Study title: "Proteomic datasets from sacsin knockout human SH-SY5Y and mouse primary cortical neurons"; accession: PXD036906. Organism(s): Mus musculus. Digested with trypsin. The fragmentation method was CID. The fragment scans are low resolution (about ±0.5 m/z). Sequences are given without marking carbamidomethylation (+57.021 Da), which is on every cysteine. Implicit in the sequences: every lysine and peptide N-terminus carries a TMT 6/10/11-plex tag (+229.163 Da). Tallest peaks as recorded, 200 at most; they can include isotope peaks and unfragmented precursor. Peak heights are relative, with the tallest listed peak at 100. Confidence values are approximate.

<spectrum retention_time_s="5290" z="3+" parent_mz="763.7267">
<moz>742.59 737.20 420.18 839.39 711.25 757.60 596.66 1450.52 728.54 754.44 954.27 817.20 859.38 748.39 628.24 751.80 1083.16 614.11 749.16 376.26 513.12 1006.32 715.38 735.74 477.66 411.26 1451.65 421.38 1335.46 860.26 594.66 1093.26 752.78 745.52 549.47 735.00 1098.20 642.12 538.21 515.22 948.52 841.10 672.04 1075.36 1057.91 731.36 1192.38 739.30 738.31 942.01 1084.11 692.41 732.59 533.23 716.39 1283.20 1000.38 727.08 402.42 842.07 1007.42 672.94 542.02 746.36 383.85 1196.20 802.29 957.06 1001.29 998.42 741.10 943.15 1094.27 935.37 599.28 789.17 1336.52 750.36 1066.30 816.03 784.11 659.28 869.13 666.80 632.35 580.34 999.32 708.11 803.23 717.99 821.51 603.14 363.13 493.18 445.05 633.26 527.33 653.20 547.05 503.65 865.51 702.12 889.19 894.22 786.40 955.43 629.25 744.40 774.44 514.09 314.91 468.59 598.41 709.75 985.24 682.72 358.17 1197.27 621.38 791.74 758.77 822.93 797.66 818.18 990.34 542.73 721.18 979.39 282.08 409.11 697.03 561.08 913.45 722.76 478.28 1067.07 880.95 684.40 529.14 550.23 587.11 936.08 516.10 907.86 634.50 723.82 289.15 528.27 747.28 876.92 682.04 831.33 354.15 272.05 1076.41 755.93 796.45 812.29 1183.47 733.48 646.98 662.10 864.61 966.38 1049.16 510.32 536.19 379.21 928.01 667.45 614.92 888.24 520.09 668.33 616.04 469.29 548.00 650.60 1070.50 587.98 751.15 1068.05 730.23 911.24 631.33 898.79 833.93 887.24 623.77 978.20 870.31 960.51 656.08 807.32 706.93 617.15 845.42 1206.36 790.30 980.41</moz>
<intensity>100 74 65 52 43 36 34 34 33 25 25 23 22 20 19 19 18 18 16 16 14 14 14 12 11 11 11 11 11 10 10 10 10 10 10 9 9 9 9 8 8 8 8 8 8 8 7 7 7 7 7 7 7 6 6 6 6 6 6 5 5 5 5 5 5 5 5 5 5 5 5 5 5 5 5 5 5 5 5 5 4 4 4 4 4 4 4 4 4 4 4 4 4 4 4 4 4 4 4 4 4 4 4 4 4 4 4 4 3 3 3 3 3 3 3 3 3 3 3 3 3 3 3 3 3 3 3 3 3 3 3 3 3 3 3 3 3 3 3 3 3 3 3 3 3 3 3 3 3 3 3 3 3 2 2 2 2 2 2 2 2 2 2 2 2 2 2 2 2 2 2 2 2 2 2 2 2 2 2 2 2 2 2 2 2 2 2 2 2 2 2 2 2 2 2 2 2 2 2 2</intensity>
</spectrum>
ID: TALLSSGFSLEDPQTHSNR (confident)
PTMs: only the fixed ones | Bonds covered: 13 of 18 | Protein: Heat shock protein HSP 90-beta (Hsp90ab1, P11499) | Measured neutral mass: 2288.158 Da | Specificity: one end was not made by the enzyme | Order taken from the database: T1-L3, P13-Q14, S17-R19
Annotation: 376.26 -> y3; 513.12 -> y4; 614.11 -> y5; 839.39 -> y7; 420.18 -> y7++; 954.27 -> y8; 1083.16 -> y9; 642.12 -> y11++; 515.22 -> b3; 628.24 -> b4; 715.38 -> b5; 802.29 -> b6; 859.38 -> b7; 1006.32 -> b8; 1093.26 -> b9; 1335.46 -> b11; 1450.52 -> b12; 538.21 -> b9-H2O++; 594.66 -> b10-H2O++; 948.52 -> b16-H2O++; 477.66 -> y12+++ or y8++; 757.60 -> precursor-H2O+++; 514.09 -> y4 isotope; 516.10 -> b3 isotope; 614.92 -> y5 isotope; 629.25 -> b4 isotope; 716.39 -> b5 isotope; 860.26 -> b7 isotope; 955.43 -> y8 isotope; 1007.42 -> b8 isotope; 1084.11 -> y9 isotope; 1094.27 -> b9 isotope; 1336.52 -> b11 isotope; 1451.65 -> b12 isotope